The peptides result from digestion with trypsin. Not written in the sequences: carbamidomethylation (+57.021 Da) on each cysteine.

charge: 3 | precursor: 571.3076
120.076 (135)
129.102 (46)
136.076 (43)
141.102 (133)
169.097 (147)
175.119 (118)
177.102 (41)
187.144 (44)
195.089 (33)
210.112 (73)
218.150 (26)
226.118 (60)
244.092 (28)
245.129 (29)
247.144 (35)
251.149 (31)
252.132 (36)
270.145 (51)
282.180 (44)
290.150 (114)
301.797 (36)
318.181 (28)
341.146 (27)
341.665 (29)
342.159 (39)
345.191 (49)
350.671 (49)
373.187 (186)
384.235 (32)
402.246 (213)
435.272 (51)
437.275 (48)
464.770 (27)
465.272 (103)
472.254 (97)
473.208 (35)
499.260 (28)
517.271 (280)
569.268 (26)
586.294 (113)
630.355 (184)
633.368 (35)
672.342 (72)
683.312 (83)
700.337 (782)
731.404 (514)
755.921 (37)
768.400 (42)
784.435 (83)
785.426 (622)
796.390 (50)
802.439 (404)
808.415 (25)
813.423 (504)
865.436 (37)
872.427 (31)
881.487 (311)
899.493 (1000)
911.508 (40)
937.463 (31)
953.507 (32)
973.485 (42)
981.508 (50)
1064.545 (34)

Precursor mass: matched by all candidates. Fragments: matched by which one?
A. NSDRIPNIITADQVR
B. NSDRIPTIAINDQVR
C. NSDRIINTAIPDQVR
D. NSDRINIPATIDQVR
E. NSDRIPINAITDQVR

Select D (NSDRINIPATIDQVR).

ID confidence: 0.99
Explained peaks:
- 175.119: y1
- 402.246: y3
- 517.271: y4
- 630.355: y5
- 731.404: y6
- 802.439: y7
- 899.493: y8
- 755.921: y13^2+
- 473.208: b4
- 586.294: b5
- 700.337: b6
- 350.671: b6^2+
- 813.423: b7
- 981.508: b9
- 384.235: y3-18
- 499.260: y4-18
- 784.435: y7-18
- 881.487: y8-18
- 569.268: b5-17
- 683.312: b6-17
- 341.665: b6-18^2+
- 342.159: b6-17^2+
- 796.390: b7-17
- 1064.545: b10-18
- 672.342: a6
- 785.426: a7
- 141.102: PA-28 internal
- 169.097: PA internal
- 244.092: DQ internal
- 252.132: PAT-18 internal
- 270.145: PAT internal
- 282.180: IPA internal
- 472.254: SDRI internal